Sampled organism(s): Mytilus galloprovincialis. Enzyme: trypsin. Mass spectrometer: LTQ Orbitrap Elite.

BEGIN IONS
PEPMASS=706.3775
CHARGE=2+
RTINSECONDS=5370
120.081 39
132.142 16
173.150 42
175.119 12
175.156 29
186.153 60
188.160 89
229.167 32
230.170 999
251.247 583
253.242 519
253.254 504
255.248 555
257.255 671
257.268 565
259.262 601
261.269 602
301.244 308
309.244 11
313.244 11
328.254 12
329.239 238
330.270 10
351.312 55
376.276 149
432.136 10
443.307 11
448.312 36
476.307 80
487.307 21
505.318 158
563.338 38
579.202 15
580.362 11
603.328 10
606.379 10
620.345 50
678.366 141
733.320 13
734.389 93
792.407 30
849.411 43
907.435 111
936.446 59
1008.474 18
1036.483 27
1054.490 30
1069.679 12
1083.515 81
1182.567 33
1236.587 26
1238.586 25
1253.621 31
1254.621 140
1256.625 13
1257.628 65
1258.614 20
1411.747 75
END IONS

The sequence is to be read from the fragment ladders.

Taking the precursor at m/z 706.3775 with its charge of 2+, we get a neutral mass of 1410.740 Da.

For the y series, read from the C-terminus and start from water plus a proton (19.018):
y1 376.276: +357.258 = K(+229.16)
y2 505.318: +129.042 = E
y3 620.345: +115.027 = D
y4 734.389: +114.044 = N
y5 849.411: +115.022 = D
y6 936.446: +87.035 = S
y7 1083.515: +147.069 = F
The last y ion falls 328.23 short of MH+, which corresponds to V with the terminal +229.16

b ladder from the N-terminus, baseline proton = 1.007:
b1 329.239: +328.232 = V with the terminal +229.16
b2 476.307: +147.068 = F
b3 563.338: +87.031 = S
b4 678.366: +115.028 = D
b5 792.407: +114.041 = N
b6 907.435: +115.028 = D
b7 1036.483: +129.048 = E
The whole peptide (MH+ - H2O) lies 357.25 above the last b ion, matching K(+229.16)

Assigned peptide [TMT6plex]-VFSDNDEK[TMT6plex], theoretical mass 1410.740 Da.

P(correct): 0.99
Ion assignments:
376.276: y1
505.318: y2
620.345: y3
734.389: y4
849.411: y5
936.446: y6
1083.515: y7
329.239: b1
476.307: b2
563.338: b3
678.366: b4
792.407: b5
907.435: b6
1036.483: b7
487.307: y2-H2O
301.244: a1
448.312: a2
1411.747: precursor
432.136: int SDND
120.081: Imm-F
230.170: whole tag